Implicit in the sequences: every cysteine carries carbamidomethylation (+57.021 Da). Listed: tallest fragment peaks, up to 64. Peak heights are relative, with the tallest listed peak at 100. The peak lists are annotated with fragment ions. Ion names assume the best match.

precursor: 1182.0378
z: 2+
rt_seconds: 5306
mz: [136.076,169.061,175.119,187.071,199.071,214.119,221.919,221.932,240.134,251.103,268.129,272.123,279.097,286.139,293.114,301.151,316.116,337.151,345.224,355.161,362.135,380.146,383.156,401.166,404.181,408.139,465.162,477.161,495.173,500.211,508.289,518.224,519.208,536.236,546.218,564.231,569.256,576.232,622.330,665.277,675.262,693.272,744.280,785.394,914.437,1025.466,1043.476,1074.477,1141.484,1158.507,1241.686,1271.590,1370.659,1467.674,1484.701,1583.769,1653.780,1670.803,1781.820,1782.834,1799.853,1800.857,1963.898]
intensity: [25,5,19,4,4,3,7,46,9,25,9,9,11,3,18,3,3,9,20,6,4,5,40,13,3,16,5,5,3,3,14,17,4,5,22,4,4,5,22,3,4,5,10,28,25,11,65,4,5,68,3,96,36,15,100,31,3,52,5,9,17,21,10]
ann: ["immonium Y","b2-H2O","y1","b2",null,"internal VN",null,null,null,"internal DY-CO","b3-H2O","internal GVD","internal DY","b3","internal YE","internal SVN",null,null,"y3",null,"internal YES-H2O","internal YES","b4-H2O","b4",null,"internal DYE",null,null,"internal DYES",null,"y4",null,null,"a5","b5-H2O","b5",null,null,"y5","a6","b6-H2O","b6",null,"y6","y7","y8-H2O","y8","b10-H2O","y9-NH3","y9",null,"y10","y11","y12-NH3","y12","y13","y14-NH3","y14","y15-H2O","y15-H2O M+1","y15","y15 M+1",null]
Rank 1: EGVDYESVNVLDEEYNYGLR [0.99]
Modified residues: none | Elemental formula: C103H151N25O39 | Theoretical neutral mass: 2362.0601 Da | Error: +0.4 ppm | Bond coverage: 17 of 19 | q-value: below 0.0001 | Taxon: Cajanus cajan | Precursor neutral mass: 2362.061 Da | Order not fixed by the main ion series: E1-G2, G18-L19

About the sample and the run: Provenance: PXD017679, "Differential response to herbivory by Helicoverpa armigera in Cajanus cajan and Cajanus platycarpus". Taxonomy: Cajanus cajan. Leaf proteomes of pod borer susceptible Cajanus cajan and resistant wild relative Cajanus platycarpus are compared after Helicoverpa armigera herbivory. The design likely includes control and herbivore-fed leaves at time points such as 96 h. Protease: trypsin. MS/MS acquired on Q Exactive HF.